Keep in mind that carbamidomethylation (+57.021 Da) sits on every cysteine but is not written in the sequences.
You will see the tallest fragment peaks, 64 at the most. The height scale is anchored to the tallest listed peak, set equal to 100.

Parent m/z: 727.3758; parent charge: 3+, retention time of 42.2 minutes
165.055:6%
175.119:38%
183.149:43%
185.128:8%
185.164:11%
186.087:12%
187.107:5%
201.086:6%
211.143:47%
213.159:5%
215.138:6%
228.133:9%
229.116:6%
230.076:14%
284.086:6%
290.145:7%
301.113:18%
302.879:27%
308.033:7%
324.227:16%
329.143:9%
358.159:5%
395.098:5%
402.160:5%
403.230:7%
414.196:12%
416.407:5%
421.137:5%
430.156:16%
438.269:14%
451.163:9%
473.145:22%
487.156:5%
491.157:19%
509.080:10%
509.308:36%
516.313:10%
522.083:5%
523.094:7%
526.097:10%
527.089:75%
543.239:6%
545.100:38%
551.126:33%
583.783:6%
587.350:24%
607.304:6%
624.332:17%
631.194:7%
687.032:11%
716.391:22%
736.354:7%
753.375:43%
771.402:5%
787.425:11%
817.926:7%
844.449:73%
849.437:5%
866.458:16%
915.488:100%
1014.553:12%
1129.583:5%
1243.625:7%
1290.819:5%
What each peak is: 175.119 -> y1; 290.145 -> y2; 403.230 -> y3; 516.313 -> y4; 587.350 -> y5; 716.391 -> y6; 787.425 -> y7; 844.449 -> y8; 915.488 -> y9; 1014.553 -> y10; 1129.583 -> y11; 1243.625 -> y12; 211.143 -> b2; 324.227 -> b3; 438.269 -> b4; 509.308 -> b5; 624.332 -> b6; 753.375 -> b7; 866.458 -> b8; 607.304 -> b6-NH3; 736.354 -> b7-NH3; 849.437 -> b8-NH3; 183.149 -> a2; 185.128 -> internal LA; 186.087 -> internal NA; 201.086 -> internal AE; 228.133 -> internal IN; 229.116 -> internal LD; 230.076 -> internal ND; 301.113 -> internal NAD; 329.143 -> internal NDV; 358.159 -> internal DEL; 414.196 -> internal INAD; 430.156 -> internal NADE
Shortlist:
1. [+26.0157]-ALINADELANDVAGAEALLDR - 0.90
Modified residues: an acetaldehyde adduct on the N-terminus
Cleavages seen: 19 of 20
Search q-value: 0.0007
From protein: Spectrin alpha chain, non-erythrocytic 1 (Sptan1, P16546)
Protein positions: 382-402
Organism: Mus musculus
Stretches of unproven order: A1-L2

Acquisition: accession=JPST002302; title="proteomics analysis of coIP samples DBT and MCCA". The sample under study is from Mus musculus. Co-immunoprecipitation proteomics from mouse hearts to examine interaction partners of BCKDH complex component DBT and of MCCA in wild type versus mitolnc-deficient mice. Specific antibody pull-downs are compared with IgG control pull-downs, with three biological replicates per group, each analysed as several runs. Heart lysates in RIPA buffer immunoprecipitated with anti-DBT, anti-MCCA or IgG on protein G beads; tryptic peptides analysed label-free by nanoLC C18 on Q Exactive HF, positive ESI, data-dependent acquisition. Sample details: genotype: wild type; treatment: anti-MCCA antibody pull-down. The proteins had been digested by trypsin. Fragmentation by HCD.